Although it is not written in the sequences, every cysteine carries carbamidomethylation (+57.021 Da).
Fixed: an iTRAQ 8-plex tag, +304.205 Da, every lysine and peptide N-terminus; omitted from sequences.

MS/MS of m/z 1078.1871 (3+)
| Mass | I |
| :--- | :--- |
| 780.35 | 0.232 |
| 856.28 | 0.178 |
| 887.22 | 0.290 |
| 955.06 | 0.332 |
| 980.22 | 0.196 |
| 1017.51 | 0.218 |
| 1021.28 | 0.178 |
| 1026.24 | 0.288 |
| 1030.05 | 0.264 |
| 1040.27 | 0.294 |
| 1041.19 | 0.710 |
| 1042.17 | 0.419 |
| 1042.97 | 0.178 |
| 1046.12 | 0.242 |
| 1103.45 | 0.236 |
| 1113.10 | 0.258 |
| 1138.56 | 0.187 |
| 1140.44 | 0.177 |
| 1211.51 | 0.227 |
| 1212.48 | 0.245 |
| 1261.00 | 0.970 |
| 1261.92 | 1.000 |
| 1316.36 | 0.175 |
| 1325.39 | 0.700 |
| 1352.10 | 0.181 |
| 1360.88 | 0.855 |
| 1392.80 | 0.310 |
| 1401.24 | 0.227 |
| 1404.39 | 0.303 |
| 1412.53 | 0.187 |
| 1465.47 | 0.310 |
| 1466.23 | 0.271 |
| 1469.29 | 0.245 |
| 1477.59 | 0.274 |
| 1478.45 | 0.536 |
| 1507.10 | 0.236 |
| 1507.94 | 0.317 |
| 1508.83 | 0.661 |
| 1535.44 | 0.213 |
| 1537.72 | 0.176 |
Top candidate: EKPYECNELGETFSQVQASFNM[+15.9949]
Certainty: highly likely
Modifications: oxidation on M22 | Elemental formula: C126[13C]14H214N34[15N]2O47S2 | Calculated mass: 3231.5314 Da | Precursor mass error: +2.5 ppm | Explained intensity: 16% | Bonds covered: 5 of 21 | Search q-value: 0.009 | Stretches of unproven order: E1-T12, S14-Q15, Q17-F20, N21-M22
Fragment annotation:
1021.28  b12-H2O²⁺
1030.05  b12²⁺
1103.45  b13²⁺
1211.51  b15²⁺
1261.00  b16²⁺
1477.59  b20²⁺

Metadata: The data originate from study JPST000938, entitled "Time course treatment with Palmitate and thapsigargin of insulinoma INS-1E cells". The sample originates from Rattus rattus. The sample: material: INS-1E insulinoma cells; strain: INS-1E. Protein digestion was performed with trypsin. These are CID spectra acquired on LTQ Orbitrap Velos. Fragment m/z values are accurate only to about 0.5.